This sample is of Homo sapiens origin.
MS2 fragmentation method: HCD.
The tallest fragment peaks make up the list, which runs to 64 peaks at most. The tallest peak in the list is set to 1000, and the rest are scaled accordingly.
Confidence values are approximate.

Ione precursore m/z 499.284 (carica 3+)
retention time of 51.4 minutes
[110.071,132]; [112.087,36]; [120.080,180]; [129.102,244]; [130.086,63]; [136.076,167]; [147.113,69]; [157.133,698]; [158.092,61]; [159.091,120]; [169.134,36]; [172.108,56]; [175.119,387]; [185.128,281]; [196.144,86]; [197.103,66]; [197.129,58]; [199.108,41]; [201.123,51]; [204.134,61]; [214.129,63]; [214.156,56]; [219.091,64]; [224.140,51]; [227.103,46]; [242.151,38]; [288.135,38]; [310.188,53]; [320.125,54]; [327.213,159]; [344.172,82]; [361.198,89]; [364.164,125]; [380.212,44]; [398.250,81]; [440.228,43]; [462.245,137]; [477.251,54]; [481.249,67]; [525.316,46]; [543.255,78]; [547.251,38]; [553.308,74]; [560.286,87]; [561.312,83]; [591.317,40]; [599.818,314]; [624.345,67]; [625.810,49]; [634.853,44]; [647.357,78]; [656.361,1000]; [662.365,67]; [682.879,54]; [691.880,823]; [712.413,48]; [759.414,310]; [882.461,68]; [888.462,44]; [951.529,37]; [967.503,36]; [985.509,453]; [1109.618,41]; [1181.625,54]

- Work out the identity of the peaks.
  imm(R-NH3) 112.087
a2 157.133
y1-NH3 158.092
imm(W) 159.091
y1 175.119
b2 185.128
internal PT 199.108
internal TV 201.123
internal GR 214.129
internal PE 227.103
internal AIG 242.151
internal TW 288.135
internal IGR 327.213
y2-NH3 344.172
y2 361.198
y6^2 380.212
internal AIGR 398.250
internal GRPE 440.228
y3 462.245
y4 561.312
y10^2 599.818
y11-H2O^2 647.357
y11^2 656.361
y5 662.365
y12-H2O^2 682.879
y12^2 691.880
y6 759.414
y7 888.462
y8-H2O 967.503
y8 985.509

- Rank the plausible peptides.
  1. LAIGRPEPTVTWR, probability 99%